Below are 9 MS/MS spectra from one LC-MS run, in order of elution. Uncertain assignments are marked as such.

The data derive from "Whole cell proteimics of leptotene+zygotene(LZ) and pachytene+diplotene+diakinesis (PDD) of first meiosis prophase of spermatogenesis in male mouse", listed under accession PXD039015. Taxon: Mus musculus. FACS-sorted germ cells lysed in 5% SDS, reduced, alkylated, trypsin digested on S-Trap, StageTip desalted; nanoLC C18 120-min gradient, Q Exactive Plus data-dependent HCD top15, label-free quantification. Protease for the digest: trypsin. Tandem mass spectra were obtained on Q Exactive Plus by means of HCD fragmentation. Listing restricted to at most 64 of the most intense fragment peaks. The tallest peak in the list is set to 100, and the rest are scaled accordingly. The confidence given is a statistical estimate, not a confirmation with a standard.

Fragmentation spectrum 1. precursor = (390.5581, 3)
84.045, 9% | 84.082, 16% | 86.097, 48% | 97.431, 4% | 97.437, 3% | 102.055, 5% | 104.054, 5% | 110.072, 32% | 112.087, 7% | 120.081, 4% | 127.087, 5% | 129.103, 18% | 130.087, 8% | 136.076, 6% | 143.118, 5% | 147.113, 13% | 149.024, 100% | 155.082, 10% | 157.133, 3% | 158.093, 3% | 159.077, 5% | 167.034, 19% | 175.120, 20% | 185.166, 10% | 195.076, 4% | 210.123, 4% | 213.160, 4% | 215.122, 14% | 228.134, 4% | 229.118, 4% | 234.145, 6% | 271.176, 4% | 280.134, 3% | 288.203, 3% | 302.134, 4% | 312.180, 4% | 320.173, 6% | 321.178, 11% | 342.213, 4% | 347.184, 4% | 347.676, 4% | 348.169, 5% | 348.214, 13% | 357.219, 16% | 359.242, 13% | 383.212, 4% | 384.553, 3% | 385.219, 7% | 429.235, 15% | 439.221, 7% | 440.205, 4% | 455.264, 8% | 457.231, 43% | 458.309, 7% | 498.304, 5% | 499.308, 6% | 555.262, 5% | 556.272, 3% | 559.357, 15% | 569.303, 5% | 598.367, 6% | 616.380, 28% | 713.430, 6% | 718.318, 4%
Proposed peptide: RYHPGTVALR
Estimated confidence: confident
Mods: none
Explained intensity: 51%
Species: Mus musculus
Order not fixed by the main ion series: R1-Y2
Assigned peaks:
86.097,Imm-L/I
110.072,Imm-H
112.087,Imm-R-NH3
127.087,int(PG-CO)
136.076,Imm-Y
155.082,int(PG)
158.093,y1-NH3+
159.077,int(GT)
175.120,y1+
229.118,b3++
271.176,y2-NH3+
288.203,y2+
320.173,b2+
342.213,y3-NH3+
347.676,b6-H2O++
348.169,b6-NH3++
348.214,y7-H2O++
357.219,y7++
359.242,y3+
384.553,prec-H2O+++
429.235,a3+
439.221,b3-H2O+
440.205,b3-NH3+
457.231,b3+
458.309,y4+
559.357,y5+
598.367,y6-H2O+
616.380,y6+
713.430,y7+

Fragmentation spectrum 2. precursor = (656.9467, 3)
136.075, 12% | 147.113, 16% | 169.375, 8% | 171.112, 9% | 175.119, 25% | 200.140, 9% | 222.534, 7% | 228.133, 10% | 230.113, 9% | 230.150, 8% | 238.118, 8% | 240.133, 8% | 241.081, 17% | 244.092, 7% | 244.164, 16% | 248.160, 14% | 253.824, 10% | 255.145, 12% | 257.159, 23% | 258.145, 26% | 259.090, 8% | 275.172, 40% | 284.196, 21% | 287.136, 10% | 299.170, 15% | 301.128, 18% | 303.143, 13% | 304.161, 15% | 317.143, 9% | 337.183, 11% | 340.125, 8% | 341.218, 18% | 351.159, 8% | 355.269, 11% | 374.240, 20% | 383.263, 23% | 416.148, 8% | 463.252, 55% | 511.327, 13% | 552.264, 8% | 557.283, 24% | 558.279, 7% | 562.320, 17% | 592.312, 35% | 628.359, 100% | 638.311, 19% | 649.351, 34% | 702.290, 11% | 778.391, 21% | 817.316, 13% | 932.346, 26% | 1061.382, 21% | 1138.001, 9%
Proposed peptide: KLDDDDDDEEESVSQTK picked at isotope +1
Estimated confidence: confident
Mods: none
Explained intensity: 26%
Order not fixed by the main ion series: K1-D6, S14-Q15
Assigned peaks:
147.113,y1+
230.150,y2-H2O+
248.160,y2+
317.143,int(SQT)
463.252,y4+
562.320,y5+
649.351,y6+
702.290,b6+
778.391,y7+
817.316,b7+
932.346,b8+
1061.382,b9+

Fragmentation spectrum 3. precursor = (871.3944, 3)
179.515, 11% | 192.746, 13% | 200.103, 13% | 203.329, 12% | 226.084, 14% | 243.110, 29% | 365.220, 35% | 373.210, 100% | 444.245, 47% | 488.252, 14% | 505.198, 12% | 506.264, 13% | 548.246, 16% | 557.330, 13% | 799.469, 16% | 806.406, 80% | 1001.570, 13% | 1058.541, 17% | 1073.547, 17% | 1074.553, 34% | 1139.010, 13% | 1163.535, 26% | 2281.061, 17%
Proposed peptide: SAQNFDDNFNENGTEEGGKIAPEK picked at isotope +1
Estimated confidence: tentative
Assigned peaks:
373.210,y3+
444.245,y4+
548.246,b5+
557.330,y5+
799.469,y8+

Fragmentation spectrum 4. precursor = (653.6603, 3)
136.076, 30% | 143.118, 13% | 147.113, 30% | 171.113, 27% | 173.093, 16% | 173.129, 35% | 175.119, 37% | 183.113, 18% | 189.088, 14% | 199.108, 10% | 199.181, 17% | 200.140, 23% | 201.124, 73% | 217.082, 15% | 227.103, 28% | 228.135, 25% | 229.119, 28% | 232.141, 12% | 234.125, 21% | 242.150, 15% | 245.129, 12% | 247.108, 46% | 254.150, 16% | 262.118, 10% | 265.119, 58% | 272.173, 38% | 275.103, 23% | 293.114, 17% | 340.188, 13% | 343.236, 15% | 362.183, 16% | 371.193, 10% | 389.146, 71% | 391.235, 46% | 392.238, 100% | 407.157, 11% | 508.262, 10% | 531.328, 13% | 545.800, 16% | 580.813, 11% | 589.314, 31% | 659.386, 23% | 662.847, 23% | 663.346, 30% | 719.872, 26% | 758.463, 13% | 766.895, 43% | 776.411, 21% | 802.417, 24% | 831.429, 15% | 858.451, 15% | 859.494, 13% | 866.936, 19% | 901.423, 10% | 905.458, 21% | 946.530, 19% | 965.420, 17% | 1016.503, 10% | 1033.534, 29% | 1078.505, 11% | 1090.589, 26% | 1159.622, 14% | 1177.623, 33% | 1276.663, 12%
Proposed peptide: EYNLNFSGSSTVQEVKR picked at isotope +1
Estimated confidence: confident
Mods: none
Explained intensity: 36%
Species: Mus musculus
Order not fixed by the main ion series: E1-Y2, G8-S9, E14-K16
Assigned peaks:
136.076,Imm-Y
175.119,y1+
265.119,a2+
275.103,b2-H2O+
293.114,b2+
389.146,b3-H2O+
407.157,b3+
531.328,y4+
545.800,y10++
589.314,y11++
659.386,y5+
662.847,y12++
663.346,y12++ isotope
719.872,y13++
758.463,y6+
776.411,y14++
859.494,y7+
946.530,y8+
1090.589,y10+
1159.622,y11-H2O+
1177.623,y11+

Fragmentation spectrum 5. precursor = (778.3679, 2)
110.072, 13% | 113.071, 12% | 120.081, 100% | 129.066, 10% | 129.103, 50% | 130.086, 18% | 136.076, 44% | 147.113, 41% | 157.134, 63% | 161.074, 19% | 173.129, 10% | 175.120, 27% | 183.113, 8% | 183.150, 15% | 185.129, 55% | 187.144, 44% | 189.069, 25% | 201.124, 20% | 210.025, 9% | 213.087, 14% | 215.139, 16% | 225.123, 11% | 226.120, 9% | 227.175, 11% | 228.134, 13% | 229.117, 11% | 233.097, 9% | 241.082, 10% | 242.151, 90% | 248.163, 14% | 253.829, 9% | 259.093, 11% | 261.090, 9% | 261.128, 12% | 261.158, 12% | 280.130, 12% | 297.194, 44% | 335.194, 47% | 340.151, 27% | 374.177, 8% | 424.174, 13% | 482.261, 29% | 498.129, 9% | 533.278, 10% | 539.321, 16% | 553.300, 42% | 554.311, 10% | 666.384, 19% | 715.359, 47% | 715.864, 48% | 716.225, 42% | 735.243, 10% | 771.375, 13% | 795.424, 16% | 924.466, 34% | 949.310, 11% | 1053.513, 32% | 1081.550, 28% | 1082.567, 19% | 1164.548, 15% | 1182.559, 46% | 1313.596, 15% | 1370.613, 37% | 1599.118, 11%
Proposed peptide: LAGMEEEELAFSTK picked at isotope +1
Estimated confidence: fairly confident
Mods: none
Explained intensity: 55%
Species: Mus musculus
Order not fixed by the main ion series: L1-A2
Assigned peaks:
120.081,Imm-F
129.066,int(AG)
129.103,y1-H2O+
130.086,y1-NH3+
147.113,y1+
157.134,a2+
161.074,int(GM-CO)
185.129,b2+
189.069,int(GM)
233.097,int(ME-CO)
241.082,int(EE-H2O)
242.151,b3+
248.163,y2+
259.093,int(EE)
261.090,int(ME)
335.194,y3+
482.261,y4+
553.300,y5+
666.384,y6+
795.424,y7+
924.466,y8+
1053.513,y9+
1164.548,y10-H2O+
1182.559,y10+
1313.596,y11+
1370.613,y12+

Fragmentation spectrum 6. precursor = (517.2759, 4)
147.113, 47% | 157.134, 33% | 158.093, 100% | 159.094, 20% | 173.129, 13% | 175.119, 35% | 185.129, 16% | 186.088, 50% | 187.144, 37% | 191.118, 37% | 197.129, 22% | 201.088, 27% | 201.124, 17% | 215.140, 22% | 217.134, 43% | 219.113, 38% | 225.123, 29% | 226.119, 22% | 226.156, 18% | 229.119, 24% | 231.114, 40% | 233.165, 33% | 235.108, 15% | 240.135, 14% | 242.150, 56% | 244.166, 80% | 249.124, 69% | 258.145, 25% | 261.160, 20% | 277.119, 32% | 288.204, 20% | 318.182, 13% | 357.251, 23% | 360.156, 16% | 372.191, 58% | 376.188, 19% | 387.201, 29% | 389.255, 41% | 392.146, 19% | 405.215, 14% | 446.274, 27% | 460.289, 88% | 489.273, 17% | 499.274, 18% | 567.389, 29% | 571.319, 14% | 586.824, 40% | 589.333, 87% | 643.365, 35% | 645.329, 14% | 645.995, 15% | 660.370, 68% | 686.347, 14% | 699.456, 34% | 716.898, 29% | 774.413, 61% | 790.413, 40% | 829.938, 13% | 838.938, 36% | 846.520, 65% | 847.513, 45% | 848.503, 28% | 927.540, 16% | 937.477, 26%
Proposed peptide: LQFEDFIDRVENLGNKK picked at isotope +1
Estimated confidence: confident
Mods: none
Explained intensity: 24%
Species: Mus musculus
Order not fixed by the main ion series: L1-Q2, D8-L13, N15-K16
Assigned peaks:
147.113,y1+
225.123,b2-NH3+
242.150,b2+
372.191,b3-NH3+
376.188,int(DFI)
389.255,y3+
392.146,int(FED)
446.274,y4+
586.824,y10++
643.365,y11++
716.898,y12++
774.413,y13++
829.938,y14-H2O++
838.938,y14++

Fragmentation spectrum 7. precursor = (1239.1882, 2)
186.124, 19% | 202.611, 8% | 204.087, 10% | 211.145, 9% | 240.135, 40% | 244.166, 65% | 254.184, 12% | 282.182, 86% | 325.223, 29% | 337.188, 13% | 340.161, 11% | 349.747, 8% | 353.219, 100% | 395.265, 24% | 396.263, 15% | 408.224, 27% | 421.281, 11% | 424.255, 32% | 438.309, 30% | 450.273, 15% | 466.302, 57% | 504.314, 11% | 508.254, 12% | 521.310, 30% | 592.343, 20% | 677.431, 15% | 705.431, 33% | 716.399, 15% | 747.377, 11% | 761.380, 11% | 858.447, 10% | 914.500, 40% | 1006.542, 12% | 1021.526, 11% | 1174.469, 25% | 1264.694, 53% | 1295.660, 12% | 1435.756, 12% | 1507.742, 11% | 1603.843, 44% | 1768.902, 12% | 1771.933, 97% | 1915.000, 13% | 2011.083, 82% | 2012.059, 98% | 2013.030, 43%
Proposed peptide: LAPALPAAPAPAGNPGPVPTPDFIPK picked at isotope +1
Estimated confidence: fairly confident
Mods: none
Explained intensity: 69%
Species: Mus musculus
Order not fixed by the main ion series: L1-P3, P6-A8, P9-A10, P11-A12, G13-N14, P15-V18, P19-T20, P21-D22, F23-I24, P25-K26
Assigned peaks:
211.145,int(LP)
240.135,int(APA)
244.166,y2+
254.184,a3+
282.182,b3+
325.223,a4+
337.188,int(PAAP)
340.161,int(PAGN)
353.219,b4+
408.224,int(PAAPA)
438.309,a5+
450.273,int(PALPA)
466.302,b5+
504.314,y4+
508.254,int(PAPAGN)
521.310,int(PALPAA)
677.431,a8+
705.431,b8+
716.399,y6+
914.500,y8+
1264.694,y12+
1435.756,y14+
1603.843,y16+
1771.933,y18+
2011.083,y21+

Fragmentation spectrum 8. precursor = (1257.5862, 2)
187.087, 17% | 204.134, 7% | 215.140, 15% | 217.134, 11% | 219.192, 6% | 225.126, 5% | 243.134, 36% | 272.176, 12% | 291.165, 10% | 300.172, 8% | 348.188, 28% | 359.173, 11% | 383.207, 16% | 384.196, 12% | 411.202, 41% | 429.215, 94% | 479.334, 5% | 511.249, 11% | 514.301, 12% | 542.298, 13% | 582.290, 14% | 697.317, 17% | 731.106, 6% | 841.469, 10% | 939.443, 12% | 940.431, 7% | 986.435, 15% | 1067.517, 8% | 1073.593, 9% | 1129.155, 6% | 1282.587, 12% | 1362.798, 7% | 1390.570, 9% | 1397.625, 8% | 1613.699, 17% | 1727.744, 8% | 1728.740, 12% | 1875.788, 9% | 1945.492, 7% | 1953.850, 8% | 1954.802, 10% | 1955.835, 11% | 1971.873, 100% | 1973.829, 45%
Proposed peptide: ELWIPFNSEDSQQLEDAYGSGK picked at isotope +1
Estimated confidence: confident
Mods: none
Explained intensity: 72%
Species: Mus musculus
Order not fixed by the main ion series: E1-L2, P5-F6, S8-E9, S11-Q12, L14-E15, G21-K22
Assigned peaks:
204.134,y2+
215.140,a2+
225.126,b2-H2O+
243.134,b2+
272.176,int(LW-CO)
291.165,y3+
300.172,int(LW)
348.188,y4+
359.173,int(PFN)
411.202,b3-H2O+
429.215,b3+
511.249,y5+
514.301,a4+
542.298,b4+
582.290,y6+
697.317,y7+
939.443,y9+
986.435,y18++
1067.517,y10+
1282.587,y12+
1397.625,y13+
1613.699,y15+
1727.744,y16+
1728.740,y16+ isotope
1953.850,y18-H2O+
1971.873,y18+

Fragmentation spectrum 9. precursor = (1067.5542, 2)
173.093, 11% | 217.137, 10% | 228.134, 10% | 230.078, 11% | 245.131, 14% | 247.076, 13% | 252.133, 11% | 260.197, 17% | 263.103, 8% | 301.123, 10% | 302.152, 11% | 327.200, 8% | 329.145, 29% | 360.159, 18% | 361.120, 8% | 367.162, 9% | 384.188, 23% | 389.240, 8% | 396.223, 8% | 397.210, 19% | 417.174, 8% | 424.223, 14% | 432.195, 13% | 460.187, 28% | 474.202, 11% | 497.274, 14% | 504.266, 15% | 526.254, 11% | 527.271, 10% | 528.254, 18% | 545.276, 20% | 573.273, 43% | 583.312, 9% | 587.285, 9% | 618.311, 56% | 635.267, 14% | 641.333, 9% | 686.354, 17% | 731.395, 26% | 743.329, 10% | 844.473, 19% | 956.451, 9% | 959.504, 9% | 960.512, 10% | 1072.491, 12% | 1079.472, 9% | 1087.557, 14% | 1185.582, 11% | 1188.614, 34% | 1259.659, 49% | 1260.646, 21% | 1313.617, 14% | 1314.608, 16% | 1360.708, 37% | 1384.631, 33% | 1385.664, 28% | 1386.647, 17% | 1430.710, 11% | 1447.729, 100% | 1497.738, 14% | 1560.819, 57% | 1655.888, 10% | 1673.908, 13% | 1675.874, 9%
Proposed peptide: GGVDMLLSTATQDLINDELK picked at isotope +1
Estimated confidence: fairly confident
Mods: none
Explained intensity: 64%
Order not fixed by the main ion series: G1-D4, L19-K20
Assigned peaks:
173.093,int(TA)
217.137,int(ML-CO)
228.134,int(IN)
230.078,int(ND)
245.131,int(ML)
247.076,int(DM)
260.197,y2+
329.145,b4+
360.159,int(DML)
389.240,y3+
432.195,a5+
460.187,b5+
504.266,y4+
545.276,a6+
573.273,b6+
618.311,y5+
686.354,b7+
731.395,y6+
844.473,y7+
959.504,y8+
960.512,y8+ isotope
1087.557,y9+
1188.614,y10+
1259.659,y11+
1360.708,y12+
1385.664,b14-NH3+
1430.710,y13-NH3+
1447.729,y13+
1560.819,y14+
1655.888,y15-H2O+
1673.908,y15+